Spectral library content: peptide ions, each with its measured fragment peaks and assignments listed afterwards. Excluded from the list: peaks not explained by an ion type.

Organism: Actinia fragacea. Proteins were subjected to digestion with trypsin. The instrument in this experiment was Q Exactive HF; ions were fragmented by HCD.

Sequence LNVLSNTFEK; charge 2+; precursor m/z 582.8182
120.081	9	imm F
129.103	15	y1-H2O
130.087	5	y1-NH3
147.113	12	y1
183.113	17	int LS-H2O
185.166	4	int VL-CO
186.124	10	int NV-CO
200.140	14	a2
201.124	3	int LS
202.083	7	int SN
211.108	18	b2-NH3
213.160	2	int VL
214.119	6	int NV
221.129	3	int TF-CO
228.135	100	b2
249.124	3	int TF
258.145	5	y2-H2O
276.156	8	y2
282.182	17	int VLS-H2O
285.120	4	int SNT-H2O
300.193	2	int VLS
303.130	5	int SNT
310.176	3	b3-NH3
327.203	17	b3
416.214	3	int LSNT
423.225	11	y3
524.272	8	y4
638.315	8	y5
707.334	3	y6-H2O
725.345	54	y6
838.430	50	y7
937.499	29	y8
1051.542	10	y9
Est. probability: 0.99

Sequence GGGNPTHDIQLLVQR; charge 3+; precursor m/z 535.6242
101.072	34	imm Q
110.072	40	imm H
115.051	32	b2
172.072	37	b3
175.119	42	y1
212.104	8	int NP
228.135	14	int VQ
229.093	10	int GGN
242.150	7	int IQ
253.094	11	int HD
286.115	18	b4
286.152	17	y2-NH3
303.178	30	y2
402.247	81	y3
451.195	22	int PTHD
515.331	100	y4
561.325	28	y9^2
564.281	9	int PTHDI
611.848	9	y10^2
628.415	80	y5
660.376	19	y11^2
692.338	10	int PTHDIQ
719.276	13	b8-NH3
736.299	18	b8
739.447	15	y6-NH3
756.473	35	y6
832.357	8	b9-NH3
849.385	18	b9
869.561	18	y7
960.417	7	b10-NH3
977.443	17	b10
984.584	29	y8
1090.531	8	b11
1121.639	9	y9
Est. probability: 0.99

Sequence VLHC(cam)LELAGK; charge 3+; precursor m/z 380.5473
102.056	39	imm E
110.072	68	imm H
129.103	85	y1-H2O
130.087	38	y1-NH3
133.043	14	imm C(cam)
147.113	60	y1
185.165	21	a2
186.124	26	y2-H2O
187.108	9	y2-NH3
204.135	100	y2
275.172	94	y3
350.219	29	b3
388.256	52	y4
403.165	14	int C(cam)LE
411.181	24	int LHC(cam)
455.234	14	y8-H2O^2
464.240	39	y8^2
499.287	18	y5-H2O
510.250	25	b4
517.299	16	y5
540.224	14	int HC(cam)LE
623.334	16	b5
630.382	8	y6
752.377	17	b6
790.413	30	y7
Est. probability: 0.99

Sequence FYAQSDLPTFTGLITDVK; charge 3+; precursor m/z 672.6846
101.072	4	imm Q
120.081	100	imm F
129.103	7	y1-H2O
130.087	4	y1-NH3
136.076	33	imm Y
147.113	13	y1
159.077	3	int TG
171.113	10	int GL
181.097	11	int PT-H2O
199.108	9	int PT
200.103	13	int AQ
221.129	5	int TF-CO
229.155	3	y2-NH3
235.108	4	int YA
246.182	26	y2
249.124	3	int TF
272.161	5	int TGL
283.144	59	a2
284.197	3	int GLI
311.139	27	b2
313.114	3	int QSD-H2O
316.150	7	int SDL
328.166	4	int PTF-H2O
330.166	5	int ITD
331.125	7	int QSD
346.176	3	int PTF
361.208	9	y3
363.167	4	int YAQ
382.176	7	b3
385.245	3	int TGLI
402.162	9	int AQSD
444.210	3	int QSDL
462.256	22	y4
510.235	5	b4
575.340	21	y5
587.331	4	y11-H2O^2
596.335	6	y11^2
688.424	9	y6
694.286	3	b6-H2O
712.293	10	b6
745.445	38	y7
797.384	4	a7
807.368	4	b7-H2O
808.356	3	b7-NH3
825.378	12	b7
846.493	26	y8
993.561	14	y9
1005.463	5	b9-H2O
1076.598	3	y10-H2O
1094.607	8	y10
1173.650	17	y11-H2O
1191.659	9	y11
Est. probability: 0.99

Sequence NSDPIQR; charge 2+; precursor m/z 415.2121
101.071	2	imm Q
174.087	16	a2
175.071	2	int SD-CO
175.118	14	y1
184.071	6	b2-H2O
185.055	7	b2-NH3
202.082	18	b2
203.065	2	int SD
242.149	2	int IQ
257.160	21	y4^2
286.150	2	y2-NH3
299.097	3	b3-H2O
300.082	4	b3-NH3
303.177	9	y2
317.108	3	b3
339.202	3	int PIQ
496.284	4	y4-NH3
513.313	100	y4
628.338	15	y5
715.369	7	y6
Est. probability: 0.98

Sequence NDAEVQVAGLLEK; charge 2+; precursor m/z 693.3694
102.056	7	imm E
129.103	12	y1-H2O
130.087	7	y1-NH3
147.113	18	y1
159.077	20	int DA-CO
171.113	6	int VA
187.072	8	int DA
201.087	21	int AE
201.124	9	int EV-CO
202.082	22	a2
213.051	7	b2-NH3
228.135	13	int VQ
229.119	11	int EV
230.078	100	b2
258.145	26	y2-H2O
273.119	7	a3
276.156	17	y2
283.104	9	b3-H2O
284.088	20	b3-NH3
284.198	7	int GLL
300.156	19	int AEV
301.115	81	b3
316.114	12	int DAE
389.240	23	y3
402.161	7	a4
412.148	9	b4-H2O
413.129	12	b4-NH3
428.215	8	int AEVQ
430.157	55	b4
502.324	8	y4
529.225	7	b5
559.345	42	y5
630.383	60	y6
729.451	50	y7
839.500	9	y8-H2O
840.484	36	y8-NH3
857.509	52	y8
956.577	62	y9
1085.620	37	y10
1156.658	25	y11
Est. probability: 0.99